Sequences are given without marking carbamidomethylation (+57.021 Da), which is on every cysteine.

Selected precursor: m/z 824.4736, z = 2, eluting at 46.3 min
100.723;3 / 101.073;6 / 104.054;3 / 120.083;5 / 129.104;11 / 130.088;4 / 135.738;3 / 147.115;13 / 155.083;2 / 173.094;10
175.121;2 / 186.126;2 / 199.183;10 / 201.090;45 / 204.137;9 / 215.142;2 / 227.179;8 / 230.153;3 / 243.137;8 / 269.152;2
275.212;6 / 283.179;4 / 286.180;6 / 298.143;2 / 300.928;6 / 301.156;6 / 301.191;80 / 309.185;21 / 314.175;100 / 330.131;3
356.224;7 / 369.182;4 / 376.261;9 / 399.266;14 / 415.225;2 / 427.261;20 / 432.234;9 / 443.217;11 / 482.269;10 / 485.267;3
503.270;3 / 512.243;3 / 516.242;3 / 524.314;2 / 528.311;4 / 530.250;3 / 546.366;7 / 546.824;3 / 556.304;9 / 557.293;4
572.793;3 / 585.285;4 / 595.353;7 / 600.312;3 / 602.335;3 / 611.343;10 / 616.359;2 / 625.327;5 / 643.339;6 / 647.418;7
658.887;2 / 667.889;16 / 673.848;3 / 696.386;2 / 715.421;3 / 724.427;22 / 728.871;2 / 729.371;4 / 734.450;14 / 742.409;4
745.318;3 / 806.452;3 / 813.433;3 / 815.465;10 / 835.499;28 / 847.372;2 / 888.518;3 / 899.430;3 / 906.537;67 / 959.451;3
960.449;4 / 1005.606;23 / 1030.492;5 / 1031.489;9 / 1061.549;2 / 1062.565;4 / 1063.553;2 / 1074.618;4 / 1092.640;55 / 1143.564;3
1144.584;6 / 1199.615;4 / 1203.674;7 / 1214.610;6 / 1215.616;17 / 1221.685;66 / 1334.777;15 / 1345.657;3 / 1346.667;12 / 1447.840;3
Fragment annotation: y1 (147.12), y2 (275.21), y3 (376.26), y5 (546.37), y6 (647.42), y7 (734.45), y8 (835.50), y9 (906.54), y10 (1005.61), y11 (1092.64), y11++ (546.82), y12 (1221.69), y12++ (611.34), y13 (1334.78), y13++ (667.89), y14++ (724.43), b2 (201.09), b3 (314.18), b4 (427.26), b5 (556.30), b6 (643.34), b7 (742.41), y1-H2O (129.10), y1-NH3 (130.09), y9-H2O (888.52), y12-H2O (1203.67), y12-H2O++ (602.34), y13-H2O++ (658.89), y14-H2O++ (715.42), b6-H2O (625.33), a2 (173.09), a3 (286.18), a4 (399.27), a5 (528.31), p-H2O++ (815.47), int(LI-CO) (199.18), int(LT) (215.14), int(LI) (227.18), int(TK) (230.15), int(EL) (243.14), int(ELI) (356.22), int(ELIE) (485.27)
Peptide candidates:
#1 AELIESVATSTGLTKK (confidence 0.99)
Monoisotopic mass: 1646.9091 Da
Precursor mass error: +14.3 ppm
Intensity explained: 66%
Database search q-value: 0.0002
Likely also present: TAQFHCTLALAMPGK, charge 2, m/z 823.42; its peaks: y2 (204.14), b3 (301.16), y3 (301.19), y4 (432.23), y5 (503.27), b5 (585.29), y6 (616.36), b6 (745.32), b8 (959.45), b9 (1030.49), b11 (1214.61), b12 (1345.66)

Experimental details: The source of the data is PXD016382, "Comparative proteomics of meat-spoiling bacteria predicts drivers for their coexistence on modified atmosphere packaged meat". Conditions of this sample: material: bacterial cells; medium: meat simulation medium; time: exponential growth phase. Proteins were cut into peptides with trypsin. Acquired on Q Exactive HF-X with HCD.